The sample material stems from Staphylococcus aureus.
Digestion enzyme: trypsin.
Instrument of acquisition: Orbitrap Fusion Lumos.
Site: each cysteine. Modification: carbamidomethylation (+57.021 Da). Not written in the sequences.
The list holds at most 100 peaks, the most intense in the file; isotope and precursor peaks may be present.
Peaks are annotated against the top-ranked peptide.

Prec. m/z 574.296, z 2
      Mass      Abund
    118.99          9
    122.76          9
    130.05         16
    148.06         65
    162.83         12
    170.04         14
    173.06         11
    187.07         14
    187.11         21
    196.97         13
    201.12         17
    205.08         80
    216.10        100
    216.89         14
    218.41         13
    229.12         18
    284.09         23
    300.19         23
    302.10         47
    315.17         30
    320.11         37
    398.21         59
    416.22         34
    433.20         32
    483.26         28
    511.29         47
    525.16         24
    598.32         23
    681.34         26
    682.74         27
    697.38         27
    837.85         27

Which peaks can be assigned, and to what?
148.06 y1, 205.08 y2, 320.11 y3, 433.20 y4, 216.10 b2, 315.17 b3, 416.22 b4, 130.05 y1-H2O, 187.07 y2-H2O, 302.10 y3-H2O, 398.21 b4-H2O, 511.29 b5-H2O, 598.32 b6-H2O, 173.06 internal-DG, 187.11 internal-SV, 201.12 internal-VT, 229.12 internal-LD, 300.19 internal-ISV

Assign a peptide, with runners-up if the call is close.
SQVTISVLDGE (prob. 99%)

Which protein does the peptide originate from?
Tagatose-6-phosphate kinase (pfkB, A0A641A6K2), residues 296 to 306; the same sequence is also encoded elsewhere (other genes: 3).

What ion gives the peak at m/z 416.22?
m/z: 416.22 | Ion: b4 | Description: the first 4 residues (SQVT), charge 1+